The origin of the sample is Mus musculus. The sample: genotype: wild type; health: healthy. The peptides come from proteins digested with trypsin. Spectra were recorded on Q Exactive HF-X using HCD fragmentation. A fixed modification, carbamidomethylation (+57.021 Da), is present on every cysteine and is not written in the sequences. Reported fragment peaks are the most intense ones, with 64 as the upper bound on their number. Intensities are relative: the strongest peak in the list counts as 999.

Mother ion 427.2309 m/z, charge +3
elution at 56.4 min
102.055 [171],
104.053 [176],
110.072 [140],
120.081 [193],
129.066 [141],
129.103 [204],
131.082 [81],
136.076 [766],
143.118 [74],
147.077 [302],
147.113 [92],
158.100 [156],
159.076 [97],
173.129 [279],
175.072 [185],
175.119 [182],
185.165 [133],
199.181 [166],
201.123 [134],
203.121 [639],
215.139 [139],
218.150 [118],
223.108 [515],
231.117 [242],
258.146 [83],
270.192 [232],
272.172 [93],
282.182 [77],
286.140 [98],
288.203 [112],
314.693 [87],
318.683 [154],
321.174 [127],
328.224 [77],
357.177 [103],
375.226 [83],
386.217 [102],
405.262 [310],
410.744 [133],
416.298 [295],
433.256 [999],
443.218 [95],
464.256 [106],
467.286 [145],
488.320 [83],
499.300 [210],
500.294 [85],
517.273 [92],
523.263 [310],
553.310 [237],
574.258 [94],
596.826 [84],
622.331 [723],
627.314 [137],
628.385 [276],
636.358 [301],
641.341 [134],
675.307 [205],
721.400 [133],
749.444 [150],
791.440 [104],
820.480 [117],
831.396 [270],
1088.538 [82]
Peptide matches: {"SSGDIALHLNPR": "very strong"}
Modifications: none
Monoisotopic mass: 1278.6680 Da
Matched intensity: 23%
Bonds covered: 10 of 11
Source protein: Galectin-4 (Lgals4, Q8K419)
Residues: 233-244
Observed mass: 1278.671 Da
Residues the ladder does not order: G3-D4
Fragment matches:
mz,ion
110.072,imm. H
147.077,a2
175.072,b2
175.119,y1
272.172,y2
286.140,internal GDI
318.683,y5++
357.177,internal GDIA
375.226,y6++
386.217,y3
410.744,y7++
467.286,y8++
499.300,y4
553.310,y10++
596.826,y11++
636.358,y5
749.444,y6
820.480,y7
1088.538,b11-NH3